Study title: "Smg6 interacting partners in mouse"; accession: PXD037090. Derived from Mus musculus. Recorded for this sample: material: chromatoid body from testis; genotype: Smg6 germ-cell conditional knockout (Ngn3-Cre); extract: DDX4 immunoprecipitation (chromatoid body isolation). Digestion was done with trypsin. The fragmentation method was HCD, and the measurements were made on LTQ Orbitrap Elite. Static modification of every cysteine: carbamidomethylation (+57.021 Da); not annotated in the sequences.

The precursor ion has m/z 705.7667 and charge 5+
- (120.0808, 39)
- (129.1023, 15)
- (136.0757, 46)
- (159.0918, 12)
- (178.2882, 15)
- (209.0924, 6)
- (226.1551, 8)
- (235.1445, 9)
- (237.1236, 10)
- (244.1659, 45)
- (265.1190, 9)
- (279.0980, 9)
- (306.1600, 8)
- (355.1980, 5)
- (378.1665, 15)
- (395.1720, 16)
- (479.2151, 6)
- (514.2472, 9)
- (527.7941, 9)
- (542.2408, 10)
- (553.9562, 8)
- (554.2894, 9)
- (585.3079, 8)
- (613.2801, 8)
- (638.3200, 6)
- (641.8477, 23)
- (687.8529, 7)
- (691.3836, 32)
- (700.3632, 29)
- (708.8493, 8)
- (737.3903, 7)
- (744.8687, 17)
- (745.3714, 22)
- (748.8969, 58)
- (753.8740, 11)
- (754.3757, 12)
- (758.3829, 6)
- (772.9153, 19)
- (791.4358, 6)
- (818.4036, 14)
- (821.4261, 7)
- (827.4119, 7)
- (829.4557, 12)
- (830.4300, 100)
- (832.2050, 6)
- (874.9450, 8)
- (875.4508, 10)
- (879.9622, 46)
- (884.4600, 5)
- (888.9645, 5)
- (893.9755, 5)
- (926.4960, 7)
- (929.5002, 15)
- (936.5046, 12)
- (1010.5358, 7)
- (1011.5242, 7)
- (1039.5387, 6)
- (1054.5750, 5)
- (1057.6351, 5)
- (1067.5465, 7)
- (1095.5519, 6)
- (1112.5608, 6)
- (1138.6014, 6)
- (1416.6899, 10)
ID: QPWFAGNKVTYVDFLVYDVLDQHRIFEPK, 0.90
Modifications: none | Formula: C168H242N40O44 | Error: +1.2 ppm | Cleavages seen: 11 of 28 | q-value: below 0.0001 | Taxon: Mus musculus | Measured neutral mass: 3523.797 Da | Residues the ladder does not order: Q1-V12, Q22-E27, P28-K29
Matched peaks:
830.4300,y13^2
748.8969,y12^2
879.9622,y14^2
136.0757,imm(Y)
244.1659,y2
120.0808,imm(F)
691.3836,y11^2
641.8477,y10^2
745.3714,b13-18^2+i
744.8687,b13-18^2
395.1720,b3-17
378.1665,int(YVD)
129.1023,y1-18
818.4036,b14-18^2
754.3757,b13^2+i
159.0918,imm(W)
936.5046,y15^2
753.8740,b13^2
875.4508,b15-18^2+i
542.2408,b4-17
237.1236,int(TY-28)
554.2894,y13^3+i
279.0980,int(YD)
527.7941,y8^2
265.1190,int(TY)
585.3079,y9^2
226.1551,y2-18
613.2801,b5-17
553.9562,y13^3
874.9450,b15-18^2
821.4261,y13-18^2
827.4119,b14^2
1067.5465,y17^2
687.8529,b12-17^2
209.0924,b2-17
479.2151,int(TYVD)
1112.5608,b10-17
1054.5750,y8
355.1980,y3-18